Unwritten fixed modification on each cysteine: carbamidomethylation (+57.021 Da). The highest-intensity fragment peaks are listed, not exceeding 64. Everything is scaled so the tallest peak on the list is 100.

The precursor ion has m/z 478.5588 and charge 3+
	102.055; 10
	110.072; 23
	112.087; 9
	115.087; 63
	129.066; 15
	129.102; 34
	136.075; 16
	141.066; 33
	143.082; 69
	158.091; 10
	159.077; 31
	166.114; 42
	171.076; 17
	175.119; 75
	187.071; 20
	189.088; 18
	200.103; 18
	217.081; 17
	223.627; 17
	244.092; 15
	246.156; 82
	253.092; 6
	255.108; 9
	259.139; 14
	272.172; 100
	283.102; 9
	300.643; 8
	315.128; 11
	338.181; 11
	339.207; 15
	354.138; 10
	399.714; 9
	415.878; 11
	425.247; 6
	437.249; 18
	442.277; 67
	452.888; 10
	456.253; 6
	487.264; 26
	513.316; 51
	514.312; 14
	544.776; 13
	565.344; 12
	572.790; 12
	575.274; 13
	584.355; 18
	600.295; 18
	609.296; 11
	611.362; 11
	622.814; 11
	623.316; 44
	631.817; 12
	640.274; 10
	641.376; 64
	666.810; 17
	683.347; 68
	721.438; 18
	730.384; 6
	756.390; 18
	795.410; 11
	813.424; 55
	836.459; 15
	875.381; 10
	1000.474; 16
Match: TDEDHDGVKVYR
Match confidence: high, 99%
Modifications: none; Bond coverage: 10 of 11; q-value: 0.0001; Organism: Frankia alni; Neutral mass: 1432.655 Da; Order not fixed by the main ion series: G7-V8
Assignments: 175.12 y_1, 338.18 y_2, 437.25 y_3, 565.34 y_4, 721.44 y_6, 836.46 y_7, 487.26 y_8^2+, 544.78 y_9^2+, 609.30 y_10^2+, 666.81 y_11^2+, 217.08 b_2, 158.09 y_1-NH3, 600.30 y_10-H2O^2+, 189.09 a_2, 102.06 E immonium, 110.07 H immonium, 112.09 R-NH3 immonium, 136.08 Y immonium

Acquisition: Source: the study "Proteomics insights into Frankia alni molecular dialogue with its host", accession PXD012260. organism=Frankia alni ACN14a. Experimental condition: strain: ACN14a. Digestion protease: trypsin. MS instrument: Q Exactive.